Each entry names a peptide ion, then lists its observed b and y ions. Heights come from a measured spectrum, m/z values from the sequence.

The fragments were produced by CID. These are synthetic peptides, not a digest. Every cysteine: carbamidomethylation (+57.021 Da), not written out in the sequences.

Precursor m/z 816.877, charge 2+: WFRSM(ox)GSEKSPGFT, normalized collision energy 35
[267.134] 6 y2
[334.155] 2 b2
[421.208] 69 y4
[455.219] 2 y9^2+
[490.256] 18 b3
[499.213] 3 b8^2+
[508.240] 28 y5
[563.261] 3 b9^2+
[572.253] 2 y11^2+
[577.288] 4 b4
[606.777] 13 b10^2+
[636.335] 14 y6
[650.304] 8 y12^2+
[655.303] 7 b11^2+
[683.814] 7 b12^2+
[723.838] 4 y13^2+
[724.324] 10 b5
[757.348] 100 b13^2+
[765.378] 5 y7
[781.345] 7 b6
[868.377] 7 b7
[909.431] 4 y9
[997.420] 33 b8
[1056.467] 2 y10
[1125.515] 78 b9
[1143.499] 7 y11
[1212.547] 82 b10
[1299.600] 2 y12

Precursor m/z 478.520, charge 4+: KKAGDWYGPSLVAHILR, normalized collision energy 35
[175.119] 1 y1
[250.645] 2 b5^2+
[269.677] 3 y4^2+
[288.203] 3 y2
[305.195] 4 y5^2+
[335.171] 5 b9^3+
[335.878] 28 y9^3+
[343.685] 5 b6^2+
[354.729] 21 y6^2+
[385.256] 1 b4
[401.287] 5 y3
[409.240] 20 y11^3+
[411.271] 32 y7^2+
[425.216] 30 b7^2+
[453.727] 15 b8^2+
[454.787] 11 y8^2+
[471.266] 4 y12^3+
[500.283] 6 b5
[502.253] 2 b9^2+
[503.314] 45 y9^2+
[504.265] 37 b14^3+
[531.825] 100 y10^2+
[538.346] 8 y4
[541.960] 1 b15^3+
[545.769] 2 b10^2+
[594.993] 5 y16^3+
[602.311] 6 b11^2+
[609.383] 10 y5
[613.356] 17 y11^2+
[651.846] 4 b12^2+
[686.362] 6 b6
[687.364] 4 b13^2+
[706.396] 7 y12^2+
[708.452] 6 y6
[755.894] 1 b14^2+
[821.536] 1 y7
[849.425] 4 b7
[906.447] 2 b8

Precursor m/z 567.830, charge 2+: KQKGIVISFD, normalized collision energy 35
[257.161] 2 b2
[281.113] 32 y2
[368.145] 25 y3
[384.261] 5 b7^2+
[385.256] 12 b3
[427.777] 10 b8^2+
[481.229] 22 y4
[501.311] 55 b9^2+
[503.782] 2 y9^2+
[555.361] 40 b5
[580.298] 10 y5
[654.430] 40 b6
[750.403] 15 y7
[767.514] 100 b7
[854.546] 38 b8
[878.498] 15 y8
[1006.557] 20 y9

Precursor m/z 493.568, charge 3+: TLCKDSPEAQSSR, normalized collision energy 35
[215.139] 12 b2
[262.151] 2 y2
[274.643] 3 y5^2+
[349.183] 10 y3
[387.691] 11 y7^2+
[401.692] 2 b7^2+
[466.213] 9 b8^2+
[477.242] 11 y4
[501.732] 2 b9^2+
[548.279] 11 y5
[552.768] 5 y10^2+
[565.761] 6 b10^2+
[609.277] 2 b11^2+
[632.783] 100 y11^2+
[677.321] 3 y6
[689.325] 2 y12^2+
[705.324] 6 b6
[931.419] 2 b8

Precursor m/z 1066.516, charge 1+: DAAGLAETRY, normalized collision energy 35
[439.230] 10 y3
[628.294] 1 b7
[752.394] 1 y6
[809.415] 2 y7
[880.452] 3 y8
[885.442] 9 b9
[951.489] 100 y9

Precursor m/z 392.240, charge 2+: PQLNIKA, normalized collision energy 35
[218.150] 28 y2
[226.119] 49 b2
[279.684] 2 y5^2+
[331.234] 11 y3
[339.203] 52 b3
[343.713] 5 y6^2+
[347.716] 60 b6^2+
[445.277] 13 y4
[453.246] 20 b4
[558.361] 81 y5
[566.330] 100 b5
[686.420] 22 y6
[694.425] 7 b6

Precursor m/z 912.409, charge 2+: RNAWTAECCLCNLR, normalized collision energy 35
[271.151] 3 b2
[288.203] 4 y2
[342.188] 4 b3
[402.246] 7 y3
[495.217] 2 b8^2+
[528.268] 18 b4
[562.277] 7 y4
[562.736] 3 y8^2+
[575.232] 1 b9^2+
[598.254] 2 y9^2+
[629.315] 17 b5
[631.774] 2 b10^2+
[648.778] 2 y10^2+
[675.361] 12 y5
[700.353] 21 b6
[711.789] 3 b11^2+
[768.811] 4 b12^2+
[777.337] 5 y12^2+
[825.353] 10 b13^2+
[829.395] 80 b7
[834.358] 2 y13^2+
[835.391] 14 y6
[989.426] 20 b8
[995.422] 100 y7
[1124.465] 18 y8
[1149.456] 14 b9
[1195.502] 32 y9
[1262.541] 34 b10
[1296.549] 32 y10
[1422.571] 14 b11
[1482.629] 16 y11
[1536.614] 29 b12
[1553.666] 28 y12
[1649.698] 27 b13
[1667.709] 35 y13

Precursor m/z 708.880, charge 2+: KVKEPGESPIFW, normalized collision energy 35
[205.097] 4 y1
[228.171] 3 b2
[352.166] 44 y2
[356.266] 6 b3
[384.716] 1 b7^2+
[465.250] 1 y3
[476.759] 2 b9^2+
[485.308] 22 b4
[533.301] 14 b10^2+
[562.302] 20 y4
[582.361] 2 b5
[595.298] 1 y10^2+
[606.835] 100 b11^2+
[639.382] 1 b6
[644.832] 2 y11^2+
[649.334] 18 y5
[768.425] 29 b7
[855.457] 22 b8
[932.451] 56 y8
[952.510] 1 b9
[1061.494] 8 y9
[1065.594] 62 b10
[1189.589] 10 y10
[1212.662] 12 b11
[1288.657] 9 y11

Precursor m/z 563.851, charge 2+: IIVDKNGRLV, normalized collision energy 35
[227.175] 28 b2
[231.170] 3 y2
[279.672] 3 y5^2+
[285.186] 1 b5^2+
[326.244] 8 b3
[342.208] 6 b6^2+
[343.719] 14 y6^2+
[370.719] 4 b7^2+
[387.271] 3 y3
[401.233] 14 y7^2+
[441.271] 17 b4
[444.293] 18 y4
[448.769] 10 b8^2+
[450.767] 100 y8^2+
[505.311] 93 b9^2+
[507.309] 49 y9^2+
[558.336] 24 y5
[683.409] 11 b6
[686.431] 34 y6
[740.430] 3 b7
[801.458] 44 y7
[896.531] 1 b8
[900.526] 46 y8
[1009.615] 6 b9
[1013.610] 3 y9

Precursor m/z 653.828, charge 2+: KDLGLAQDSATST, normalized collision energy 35
[207.098] 8 y2
[308.145] 8 y3
[357.213] 12 b3
[466.214] 4 y5
[527.319] 100 b5
[550.783] 25 b11^2+
[581.241] 21 y6
[594.299] 33 b12^2+
[598.356] 42 b6
[709.300] 29 y7
[726.414] 46 b7
[780.337] 79 y8
[841.441] 21 b8
[928.473] 12 b9
[950.443] 12 y10
[999.511] 50 b10
[1063.527] 4 y11
[1100.558] 83 b11

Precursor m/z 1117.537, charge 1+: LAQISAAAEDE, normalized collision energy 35
[426.271] 2 b4
[463.167] 1 y4
[513.303] 4 b5
[534.204] 2 y5
[584.340] 19 b6
[605.241] 9 y6
[655.377] 45 b7
[692.273] 26 y7
[726.414] 66 b8
[805.357] 14 y8
[855.457] 100 b9
[933.416] 15 y9
[970.484] 72 b10

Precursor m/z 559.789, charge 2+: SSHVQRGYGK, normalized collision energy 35
[175.071] 4 b2
[204.134] 8 y2
[312.130] 20 b3
[367.198] 4 y3
[376.694] 1 b7^2+
[404.227] 3 y7^2+
[411.199] 13 b4
[424.219] 8 y4
[458.225] 5 b8^2+
[472.757] 100 y8^2+
[486.736] 20 b9^2+
[516.273] 12 y9^2+
[539.257] 16 b5
[580.320] 14 y5
[695.358] 7 b6
[708.379] 33 y6
[752.380] 5 b7
[807.447] 36 y7
[915.443] 17 b8
[944.506] 7 y8
[972.465] 11 b9

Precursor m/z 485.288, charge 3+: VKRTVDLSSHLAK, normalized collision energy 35
[147.113] 5 y1
[218.150] 6 y2
[228.171] 2 b2
[234.650] 2 y4^2+
[243.163] 2 b4^2+
[278.166] 8 y5^2+
[292.698] 7 b5^2+
[321.682] 10 y6^2+
[331.234] 7 y3
[350.211] 36 b6^2+
[378.224] 25 y7^2+
[384.272] 10 b3
[406.753] 27 b7^2+
[435.738] 9 y8^2+
[450.269] 19 b8^2+
[468.293] 16 y4
[493.785] 2 b9^2+
[535.796] 4 y10^2+
[555.325] 26 y5
[562.315] 26 b10^2+
[584.388] 14 b5
[613.846] 23 y11^2+
[618.857] 27 b11^2+
[642.357] 47 y6
[654.375] 100 b12^2+
[677.894] 26 y12^2+
[699.415] 34 b6
[755.441] 20 y7
[812.499] 5 b7
[870.468] 6 y8
[899.531] 1 b8
[986.563] 1 b9

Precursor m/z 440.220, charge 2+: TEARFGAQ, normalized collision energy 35
[147.076] 12 y1
[218.114] 5 y2
[231.098] 42 b2
[275.135] 3 y3
[302.135] 4 b3
[367.185] 2 b7^2+
[389.696] 2 y7^2+
[422.203] 31 y4
[458.236] 13 b4
[578.305] 10 y5
[605.304] 6 b5
[649.342] 100 y6
[662.326] 6 b6
[733.363] 33 b7
[778.384] 2 y7